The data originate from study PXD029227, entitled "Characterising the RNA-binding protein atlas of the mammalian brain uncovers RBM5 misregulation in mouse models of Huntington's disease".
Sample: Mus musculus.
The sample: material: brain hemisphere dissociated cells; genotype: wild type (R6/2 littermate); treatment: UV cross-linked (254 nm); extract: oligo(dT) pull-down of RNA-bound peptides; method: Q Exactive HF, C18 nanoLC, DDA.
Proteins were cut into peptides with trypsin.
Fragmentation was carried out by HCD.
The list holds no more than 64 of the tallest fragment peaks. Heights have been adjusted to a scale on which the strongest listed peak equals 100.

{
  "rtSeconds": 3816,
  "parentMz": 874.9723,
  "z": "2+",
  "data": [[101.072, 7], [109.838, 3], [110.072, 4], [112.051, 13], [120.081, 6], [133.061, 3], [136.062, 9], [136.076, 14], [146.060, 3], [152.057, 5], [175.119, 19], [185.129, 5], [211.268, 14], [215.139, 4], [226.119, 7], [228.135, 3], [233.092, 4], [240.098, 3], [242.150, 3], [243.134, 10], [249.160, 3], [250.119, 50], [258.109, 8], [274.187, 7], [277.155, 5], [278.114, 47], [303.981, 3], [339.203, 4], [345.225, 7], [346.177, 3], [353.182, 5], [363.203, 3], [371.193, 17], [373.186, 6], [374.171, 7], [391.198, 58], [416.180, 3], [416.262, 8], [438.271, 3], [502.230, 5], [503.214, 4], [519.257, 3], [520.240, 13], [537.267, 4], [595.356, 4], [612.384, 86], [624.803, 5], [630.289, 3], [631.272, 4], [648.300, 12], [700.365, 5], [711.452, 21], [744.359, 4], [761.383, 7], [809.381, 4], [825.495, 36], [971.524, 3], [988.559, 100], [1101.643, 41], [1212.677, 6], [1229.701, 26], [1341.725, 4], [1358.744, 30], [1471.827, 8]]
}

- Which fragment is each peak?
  {"y1": 175.119, "y2": 274.187, "y3": 345.225, "y4": 416.262, "y6": 612.384, "y7": 711.452, "y8": 825.495, "y9": 988.559, "y10": 1101.643, "y11": 1229.701, "y12": 1358.744, "y13": 1471.827, "b2": 278.114, "b3": 391.198, "b4": 520.240, "b5": 648.300, "b6": 761.383, "y6-17": 595.356, "y9-17": 971.524, "y11-17": 1212.677, "y12-17": 1341.725, "b3-18": 373.186, "b3-17": 374.171, "b4-18": 502.230, "b4-17": 503.214, "b5-18": 630.289, "b5-17": 631.272, "b6-17": 744.359, "a2": 250.119, "a3": 363.203, "internal LE-28": 215.139, "internal EQ-18": 240.098, "internal QI": 242.150, "internal LE": 243.134, "internal YL-28": 249.160, "internal EQ": 258.109, "internal YL": 277.155, "internal PVAA": 339.203, "internal LEQ-18": 353.182, "internal LEQ": 371.193, "internal PVAAV": 438.271, "internal QIYN": 519.257, "imm. Q": 101.072, "imm. Y": 136.076}

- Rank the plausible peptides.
  NYLEQIYNVPVAAVR (99%)

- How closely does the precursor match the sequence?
  The error is +2.5 ppm relative to the theoretical m/z of 874.9701.

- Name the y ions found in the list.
  y1, y2, y3, y4, y6, y7, y8, y9, y10, y11, y12 and y13.